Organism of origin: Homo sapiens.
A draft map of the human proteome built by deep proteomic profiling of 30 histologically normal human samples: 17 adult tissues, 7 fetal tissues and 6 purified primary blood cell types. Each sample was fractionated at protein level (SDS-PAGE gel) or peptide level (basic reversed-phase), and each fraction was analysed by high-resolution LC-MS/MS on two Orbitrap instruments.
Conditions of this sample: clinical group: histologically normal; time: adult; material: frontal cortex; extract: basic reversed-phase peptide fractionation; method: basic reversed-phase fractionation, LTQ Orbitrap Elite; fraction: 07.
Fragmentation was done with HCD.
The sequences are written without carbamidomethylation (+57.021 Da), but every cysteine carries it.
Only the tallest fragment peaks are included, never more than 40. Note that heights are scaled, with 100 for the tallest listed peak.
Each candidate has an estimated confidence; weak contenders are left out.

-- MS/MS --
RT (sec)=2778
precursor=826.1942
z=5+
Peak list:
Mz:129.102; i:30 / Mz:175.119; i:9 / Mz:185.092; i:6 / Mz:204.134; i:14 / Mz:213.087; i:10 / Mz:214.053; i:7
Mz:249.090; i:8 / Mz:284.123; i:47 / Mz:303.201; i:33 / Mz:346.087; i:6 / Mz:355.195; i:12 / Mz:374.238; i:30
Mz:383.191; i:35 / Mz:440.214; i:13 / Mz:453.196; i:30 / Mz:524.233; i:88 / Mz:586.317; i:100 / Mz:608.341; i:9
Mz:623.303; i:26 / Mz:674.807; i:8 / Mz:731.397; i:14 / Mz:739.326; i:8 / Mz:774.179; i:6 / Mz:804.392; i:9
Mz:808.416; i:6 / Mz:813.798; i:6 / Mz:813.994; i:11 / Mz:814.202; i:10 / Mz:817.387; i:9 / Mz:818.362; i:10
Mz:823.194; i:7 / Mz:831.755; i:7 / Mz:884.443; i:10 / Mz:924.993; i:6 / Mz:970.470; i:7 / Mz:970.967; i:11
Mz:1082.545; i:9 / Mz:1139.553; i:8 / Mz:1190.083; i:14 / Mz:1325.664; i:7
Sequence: TM(ox)KDQALKDDDAETGLTDGEEKEEPKEEEKLGKLQY
ID confidence: good
PTMs: oxidation on M2 | Formula: C173H280N44O70S | Precursor error: -1.9 ppm | Bonds covered: 9 of 35 | Protein: Synaptotagmin-1 (SYT1, P21579) | Location: 113-148 | Protein's organism: Homo sapiens | Precursor neutral mass: 4125.935 Da
Interpreted peaks: 185.092 = b2-CH4SO, 249.090 = b2, 608.341 = y5, 674.807 = b12^2+, 731.397 = y12^2+, 739.326 = b13^2+, 804.392 = b7, 818.362 = b15^2+, 1139.553 = y19^2+, 1190.083 = y20^2+, 1325.664 = y23^2+